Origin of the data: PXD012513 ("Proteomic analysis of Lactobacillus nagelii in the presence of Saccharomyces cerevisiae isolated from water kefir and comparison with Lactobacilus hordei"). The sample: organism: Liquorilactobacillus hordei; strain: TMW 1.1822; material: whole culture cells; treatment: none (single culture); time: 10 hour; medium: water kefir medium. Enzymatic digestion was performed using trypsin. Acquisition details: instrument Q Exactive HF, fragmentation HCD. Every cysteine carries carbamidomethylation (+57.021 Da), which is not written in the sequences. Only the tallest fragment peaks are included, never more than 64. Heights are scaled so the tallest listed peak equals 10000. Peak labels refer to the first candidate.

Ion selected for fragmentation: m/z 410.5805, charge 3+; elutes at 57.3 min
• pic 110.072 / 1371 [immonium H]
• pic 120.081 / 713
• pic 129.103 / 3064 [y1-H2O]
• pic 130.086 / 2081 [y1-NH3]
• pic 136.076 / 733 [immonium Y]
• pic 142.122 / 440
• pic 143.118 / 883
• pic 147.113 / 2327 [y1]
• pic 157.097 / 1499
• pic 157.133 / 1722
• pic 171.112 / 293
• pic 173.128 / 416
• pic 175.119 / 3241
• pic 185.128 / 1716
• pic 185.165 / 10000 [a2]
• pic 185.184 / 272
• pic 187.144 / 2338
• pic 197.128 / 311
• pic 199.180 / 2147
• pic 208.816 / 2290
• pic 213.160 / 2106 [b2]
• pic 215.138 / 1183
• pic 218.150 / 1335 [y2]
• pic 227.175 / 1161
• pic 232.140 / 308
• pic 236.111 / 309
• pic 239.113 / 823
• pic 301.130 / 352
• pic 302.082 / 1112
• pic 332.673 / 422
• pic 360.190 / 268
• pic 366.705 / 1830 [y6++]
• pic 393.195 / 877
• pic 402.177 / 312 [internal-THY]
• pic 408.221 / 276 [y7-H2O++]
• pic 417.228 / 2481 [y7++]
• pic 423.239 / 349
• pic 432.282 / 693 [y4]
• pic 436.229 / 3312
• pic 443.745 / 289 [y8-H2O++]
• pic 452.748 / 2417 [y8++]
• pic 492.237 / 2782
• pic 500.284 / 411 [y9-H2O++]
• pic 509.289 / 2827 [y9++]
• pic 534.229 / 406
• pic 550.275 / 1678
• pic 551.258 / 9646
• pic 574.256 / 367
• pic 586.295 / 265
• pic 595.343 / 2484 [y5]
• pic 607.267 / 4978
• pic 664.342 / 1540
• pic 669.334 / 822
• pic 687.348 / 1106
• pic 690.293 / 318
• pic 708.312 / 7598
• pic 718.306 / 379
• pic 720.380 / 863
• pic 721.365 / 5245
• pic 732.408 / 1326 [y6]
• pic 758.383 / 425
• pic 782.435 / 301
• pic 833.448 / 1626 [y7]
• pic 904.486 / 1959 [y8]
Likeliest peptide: VIIATHYTLAK
Chance of being right: 99%
Formula: C58H96N14O15; Precursor mass error: +1.4 ppm; Intensity explained: 38%; Backbone bonds with an ion: 8 of 10; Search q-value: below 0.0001; Source protein: PTS EIIA type-4 domain-containing protein (BSQ49_12455, A0A3S6QSH2); Location: 4-14; Observed mass: 1228.720 Da